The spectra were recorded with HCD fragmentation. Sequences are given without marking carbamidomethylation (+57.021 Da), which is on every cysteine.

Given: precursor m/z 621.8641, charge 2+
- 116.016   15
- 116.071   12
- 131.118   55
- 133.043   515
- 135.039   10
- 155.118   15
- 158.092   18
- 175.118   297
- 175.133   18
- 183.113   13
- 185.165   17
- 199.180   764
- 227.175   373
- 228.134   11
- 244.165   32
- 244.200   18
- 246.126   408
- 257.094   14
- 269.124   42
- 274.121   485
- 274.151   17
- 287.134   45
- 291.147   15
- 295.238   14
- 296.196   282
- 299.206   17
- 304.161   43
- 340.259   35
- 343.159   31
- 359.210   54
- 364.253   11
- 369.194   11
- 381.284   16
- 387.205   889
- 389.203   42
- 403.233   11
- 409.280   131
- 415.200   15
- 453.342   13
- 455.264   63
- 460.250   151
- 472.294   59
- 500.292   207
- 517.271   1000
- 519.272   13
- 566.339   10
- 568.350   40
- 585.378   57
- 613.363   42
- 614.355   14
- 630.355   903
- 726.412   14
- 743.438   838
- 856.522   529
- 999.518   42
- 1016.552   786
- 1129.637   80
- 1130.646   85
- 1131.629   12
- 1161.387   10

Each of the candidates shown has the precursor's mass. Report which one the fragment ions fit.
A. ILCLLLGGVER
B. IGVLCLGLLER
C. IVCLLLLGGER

Best fit: A
Counting the matched b and y ions gives 12 for A, 3 for B and 3 for C.

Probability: 99%
Fragment assignments:
| m/z | ion |
|---|---|
| 175.118 | y1 |
| 304.161 | y2 |
| 460.250 | y4 |
| 517.271 | y5 |
| 630.355 | y6 |
| 743.438 | y7 |
| 856.522 | y8 |
| 1016.552 | y9 |
| 1129.637 | y10 |
| 227.175 | b2 |
| 387.205 | b3 |
| 500.292 | b4 |
| 158.092 | y1-NH3 |
| 287.134 | y2-NH3 |
| 726.412 | y7-NH3 |
| 999.518 | y9-NH3 |
| 369.194 | b3-H2O |
| 199.180 | a2 |
| 359.210 | a3 |
| 472.294 | a4 |
| 228.134 | internal LGG |
| 246.126 | internal LC-CO |
| 274.121 | internal LC |
| 340.259 | internal LLL |
| 343.159 | internal GGVE |
| 133.043 | imm. C(cam) |
| 1130.646 | y10 isotope |